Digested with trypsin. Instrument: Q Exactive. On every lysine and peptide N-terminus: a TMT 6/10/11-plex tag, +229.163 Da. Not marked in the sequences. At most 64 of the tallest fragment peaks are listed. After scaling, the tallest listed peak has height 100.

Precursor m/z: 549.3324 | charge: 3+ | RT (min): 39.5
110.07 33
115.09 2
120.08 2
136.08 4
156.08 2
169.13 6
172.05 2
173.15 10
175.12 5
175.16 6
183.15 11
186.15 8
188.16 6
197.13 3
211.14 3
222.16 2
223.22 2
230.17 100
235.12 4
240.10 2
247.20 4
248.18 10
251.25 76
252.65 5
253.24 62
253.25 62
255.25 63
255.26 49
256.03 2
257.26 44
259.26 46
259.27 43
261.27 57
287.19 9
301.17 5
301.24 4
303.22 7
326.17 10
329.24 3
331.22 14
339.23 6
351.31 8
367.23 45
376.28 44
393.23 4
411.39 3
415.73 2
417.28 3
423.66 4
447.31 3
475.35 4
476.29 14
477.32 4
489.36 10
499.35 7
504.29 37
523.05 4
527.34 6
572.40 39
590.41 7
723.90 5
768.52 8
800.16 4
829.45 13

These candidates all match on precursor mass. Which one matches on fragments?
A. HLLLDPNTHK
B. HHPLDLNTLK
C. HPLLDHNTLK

B.

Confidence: secure, 99%
Ion assignments: 110.07 [immonium H], 230.17 [whole tag], 252.65 [b2++], 287.19 [y3-NH3++], 301.17 [b3++], 326.17 [int(PLD)], 339.23 [a1+], 367.23 [b1+], 376.28 [y1+], 476.29 [a2+], 489.36 [y2+], 504.29 [b2+], 572.40 [y3-H2O+], 590.41 [y3+], 829.45 [b5+]